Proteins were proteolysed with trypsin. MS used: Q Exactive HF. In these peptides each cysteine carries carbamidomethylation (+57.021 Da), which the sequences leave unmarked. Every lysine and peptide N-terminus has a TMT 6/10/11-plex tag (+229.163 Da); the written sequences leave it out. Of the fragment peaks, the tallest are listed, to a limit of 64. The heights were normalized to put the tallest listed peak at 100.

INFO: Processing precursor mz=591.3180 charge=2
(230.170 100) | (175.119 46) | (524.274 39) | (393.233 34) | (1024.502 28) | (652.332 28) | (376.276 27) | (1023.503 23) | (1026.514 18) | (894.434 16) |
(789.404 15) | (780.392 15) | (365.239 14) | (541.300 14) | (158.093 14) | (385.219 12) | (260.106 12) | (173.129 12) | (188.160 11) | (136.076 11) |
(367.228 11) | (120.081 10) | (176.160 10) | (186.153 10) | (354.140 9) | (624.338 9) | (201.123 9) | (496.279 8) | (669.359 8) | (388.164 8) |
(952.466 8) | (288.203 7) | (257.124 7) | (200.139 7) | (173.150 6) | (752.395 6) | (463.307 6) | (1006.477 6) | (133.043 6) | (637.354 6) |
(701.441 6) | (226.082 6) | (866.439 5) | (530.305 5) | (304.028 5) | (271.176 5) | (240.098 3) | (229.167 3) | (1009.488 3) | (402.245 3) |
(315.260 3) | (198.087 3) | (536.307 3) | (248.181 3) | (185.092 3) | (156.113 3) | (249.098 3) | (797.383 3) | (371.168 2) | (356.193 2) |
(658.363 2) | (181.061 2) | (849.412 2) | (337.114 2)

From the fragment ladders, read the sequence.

Converting the precursor at m/z 591.3180 (2+) to neutral mass gives 1180.621 Da.

Starting from water plus a proton (19.018), the y series reads from the C-terminus:
y1 175.119: +156.101 = R
y2 288.203: +113.084 = L/I
y3 402.245: +114.042 = N
y4 530.305: +128.060 = Q
y5 658.363: +128.058 = Q
y6 789.404: +131.041 = M
What is left from the last y ion to MH+: 392.22 = Y with the terminal +229.16

Here is the b series, read from the N-terminus and starting from a proton (1.007):
b1 393.233: +392.226 = Y with the terminal +229.16
b2 524.274: +131.041 = M
b3 652.332: +128.058 = Q
b4 780.392: +128.060 = Q
b5 894.434: +114.042 = N
Between the last b ion and the whole peptide (MH+ - H2O): 269.18 = a mass that would fit L/I + R

Spectrum assigned to YMQQNIR (calc. 1180.623 Da). Telling L from I takes more than these masses.

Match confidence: confident
Assignments:
* 136.076 = immonium Y
* 158.093 = y(1)-NH3
* 175.119 = y(1)
* 230.170 = whole tag
* 271.176 = y(2)-NH3
* 288.203 = y(2)
* 356.193 = internal QNI
* 365.239 = a(1)
* 371.168 = internal QQN
* 385.219 = y(3)-NH3
* 388.164 = internal MQQ
* 393.233 = b(1)
* 402.245 = y(3)
* 496.279 = a(2)
* 524.274 = b(2)
* 530.305 = y(4)
* 624.338 = a(3)
* 652.332 = b(3)
* 658.363 = y(5)
* 752.395 = a(4)
* 780.392 = b(4)
* 789.404 = y(6)
* 866.439 = a(5)
* 894.434 = b(5)